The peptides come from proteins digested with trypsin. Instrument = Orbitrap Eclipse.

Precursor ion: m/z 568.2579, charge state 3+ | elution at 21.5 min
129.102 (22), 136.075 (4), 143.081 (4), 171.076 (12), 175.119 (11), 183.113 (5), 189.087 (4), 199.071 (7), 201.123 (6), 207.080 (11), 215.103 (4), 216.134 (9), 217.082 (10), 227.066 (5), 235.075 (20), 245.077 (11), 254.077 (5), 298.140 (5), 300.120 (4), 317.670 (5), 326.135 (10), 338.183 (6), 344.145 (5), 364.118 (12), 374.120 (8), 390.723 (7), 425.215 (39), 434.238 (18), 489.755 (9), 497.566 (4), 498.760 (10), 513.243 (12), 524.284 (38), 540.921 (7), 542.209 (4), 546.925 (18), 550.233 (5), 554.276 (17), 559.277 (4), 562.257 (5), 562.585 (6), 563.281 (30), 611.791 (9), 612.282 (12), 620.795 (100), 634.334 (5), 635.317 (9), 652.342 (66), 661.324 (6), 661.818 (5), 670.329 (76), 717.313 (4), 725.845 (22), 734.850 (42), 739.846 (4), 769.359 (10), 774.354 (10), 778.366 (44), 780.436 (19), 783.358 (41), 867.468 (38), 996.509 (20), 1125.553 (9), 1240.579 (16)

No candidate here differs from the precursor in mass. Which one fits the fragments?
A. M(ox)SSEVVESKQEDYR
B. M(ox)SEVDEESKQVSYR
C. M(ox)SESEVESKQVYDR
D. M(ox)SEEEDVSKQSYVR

Select B (M(ox)SEVDEESKQVSYR). In terms of matched b and y ions, the counts are 5 for A, 20 for B, 6 for C and 12 for D.

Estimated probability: 99%
Peak annotations: 136.075 = Imm-Y, 171.076 = b2-CH4SO, 175.119 = y1, 189.087 = int SE-CO, 199.071 = int SE-H2O, 207.080 = a2, 215.103 = int VD, 216.134 = int SK, 217.082 = int SE, 227.066 = int DE-H2O, 235.075 = b2, 245.077 = int DE, 300.120 = b3-CH4SO, 317.670 = y5-H2O 2+, 326.135 = int EVD-H2O, 338.183 = y2, 344.145 = int EVD, 364.118 = b3, 374.120 = int DEE, 390.723 = y6 2+, 425.215 = y3, 434.238 = y7 2+, 489.755 = y8-H2O 2+, 498.760 = y8 2+, 524.284 = y4, 546.925 = precursor-CH4SO 3+, 554.276 = y9-H2O 2+, 562.257 = precursor-H2O 3+, 562.585 = precursor-NH3 3+, 563.281 = y9 2+, 611.791 = y10-H2O 2+, 612.282 = y10-NH3 2+, 620.795 = y10 2+, 634.334 = y5-H2O, 635.317 = y5-NH3, 652.342 = y5, 661.324 = y11-H2O 2+, 661.818 = y11-NH3 2+, 670.329 = y11 2+, 725.845 = y12-H2O 2+, 734.850 = y12 2+, 769.359 = y13-H2O 2+, 778.366 = y13 2+, 780.436 = y6, 867.468 = y7, 996.509 = y8, 1125.553 = y9, 1240.579 = y10